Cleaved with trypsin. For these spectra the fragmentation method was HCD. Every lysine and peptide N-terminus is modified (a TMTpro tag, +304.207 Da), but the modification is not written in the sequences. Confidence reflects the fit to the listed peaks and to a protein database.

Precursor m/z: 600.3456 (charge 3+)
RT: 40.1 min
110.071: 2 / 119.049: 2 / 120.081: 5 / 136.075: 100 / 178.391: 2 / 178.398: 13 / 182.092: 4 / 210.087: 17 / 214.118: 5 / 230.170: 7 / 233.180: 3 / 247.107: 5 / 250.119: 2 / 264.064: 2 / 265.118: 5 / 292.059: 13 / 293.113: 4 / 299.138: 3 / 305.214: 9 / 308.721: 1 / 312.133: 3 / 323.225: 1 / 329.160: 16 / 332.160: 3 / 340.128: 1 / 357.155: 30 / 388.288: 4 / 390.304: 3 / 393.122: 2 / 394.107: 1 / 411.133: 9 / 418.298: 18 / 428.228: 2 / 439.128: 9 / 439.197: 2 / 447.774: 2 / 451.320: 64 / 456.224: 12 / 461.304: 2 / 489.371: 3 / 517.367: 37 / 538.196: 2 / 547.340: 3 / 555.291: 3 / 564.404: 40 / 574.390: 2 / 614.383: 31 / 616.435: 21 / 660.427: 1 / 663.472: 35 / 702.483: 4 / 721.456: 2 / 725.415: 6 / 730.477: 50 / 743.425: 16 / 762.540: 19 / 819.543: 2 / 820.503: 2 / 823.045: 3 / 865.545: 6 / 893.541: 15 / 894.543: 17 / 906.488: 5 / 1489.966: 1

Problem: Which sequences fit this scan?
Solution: LVVNYYEYK, 99%

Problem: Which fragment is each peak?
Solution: imm Y at 136.075 | int. VN at 214.118 | int. YE-CO at 265.118 | int. YE at 293.113 | tag ion at 305.214 | a(1) at 390.304 | b(1) at 418.298 | y(7)+++ at 428.228 | y(1) at 451.320 | a(2) at 489.371 | b(2) at 517.367 | y(2) at 614.383 | b(3) at 616.435 | a(4) at 702.483 | y(3)-H2O at 725.415 | b(4) at 730.477 | y(3) at 743.425 | a(5) at 865.545 | b(5) at 893.541 | y(4) at 906.488